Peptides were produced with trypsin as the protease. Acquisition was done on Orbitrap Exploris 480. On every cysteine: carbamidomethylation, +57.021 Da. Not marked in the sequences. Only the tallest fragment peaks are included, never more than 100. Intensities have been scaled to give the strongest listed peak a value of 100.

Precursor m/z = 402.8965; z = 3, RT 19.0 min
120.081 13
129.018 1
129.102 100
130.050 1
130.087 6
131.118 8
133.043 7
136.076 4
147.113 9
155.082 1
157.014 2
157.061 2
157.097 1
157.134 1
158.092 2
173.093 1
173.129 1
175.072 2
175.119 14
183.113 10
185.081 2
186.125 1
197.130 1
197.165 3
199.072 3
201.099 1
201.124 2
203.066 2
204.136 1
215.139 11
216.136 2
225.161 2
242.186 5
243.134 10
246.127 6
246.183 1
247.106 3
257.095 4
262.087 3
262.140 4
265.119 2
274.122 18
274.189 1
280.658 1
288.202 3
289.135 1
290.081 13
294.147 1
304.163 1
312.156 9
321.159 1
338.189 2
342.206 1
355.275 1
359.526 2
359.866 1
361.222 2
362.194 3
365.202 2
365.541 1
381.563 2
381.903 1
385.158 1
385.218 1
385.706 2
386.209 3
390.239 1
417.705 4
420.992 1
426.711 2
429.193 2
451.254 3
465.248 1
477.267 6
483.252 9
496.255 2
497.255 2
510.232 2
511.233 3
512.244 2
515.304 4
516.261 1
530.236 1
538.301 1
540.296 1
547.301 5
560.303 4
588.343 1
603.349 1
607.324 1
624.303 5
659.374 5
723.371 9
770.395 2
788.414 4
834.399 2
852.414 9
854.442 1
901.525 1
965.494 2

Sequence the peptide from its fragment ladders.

The 3+ precursor at m/z 402.8965 corresponds to a neutral mass of 1205.668 Da.

Here is the y series, read from the C-terminus and starting from water plus a proton (19.018):
y1 147.113: +128.095 = K
y2 262.140: +115.027 = D
y3 390.239: +128.099 = K
y4 477.267: +87.028 = S
y5 624.303: +147.036 = M(+15.99)
y6 723.371: +99.068 = V
y7 852.414: +129.043 = E
y8 965.494: +113.080 = L/I
Gap between the last y ion and the whole peptide (MH+): 241.18 = a mass that would fit K + L/I

The b series goes from the N-terminus, and its starting value is a proton (1.007):
b2 242.186: +241.179 = a mass that would fit K + L/I
b3 355.275: +113.089 = L/I

The steps fix <241.179>LEVM(ox)SKDK, where a mass stands for residues that they leave open. Each L may be isoleucine.

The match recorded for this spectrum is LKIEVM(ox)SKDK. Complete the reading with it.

The gap of 241.179 is LK, calculated 241.179.
Peptide mass: 1205.669 Da (calculated).

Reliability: very high, 99%
Marked peaks: {"y1 +K": 147.113, "y2 +D": 262.140, "y3 +K": 390.239, "y4 +S": 477.267, "y5 +M(ox)": 624.303, "y6 +V": 723.371, "y7 +E": 852.414, "y7 2+": 426.711, "y8 +I": 965.494, "y8 2+": 483.252, "y9 2+ +K": 547.301, "y9 3+": 365.202, "b2 +LK": 242.186, "b3 +I": 355.275, "y1-H2O": 129.102, "y1-NH3": 130.087, "y5-CH4SO": 560.303, "y6-CH4SO": 659.374, "y7-CH4SO": 788.414, "y7-H2O": 834.399, "y7-H2O 2+": 417.705, "y8-CH4SO 2+": 451.254, "y9-CH4SO 2+": 515.304, "y9-H2O 2+": 538.301, "b2-NH3": 225.161, "p-CH4SO 3+": 381.563}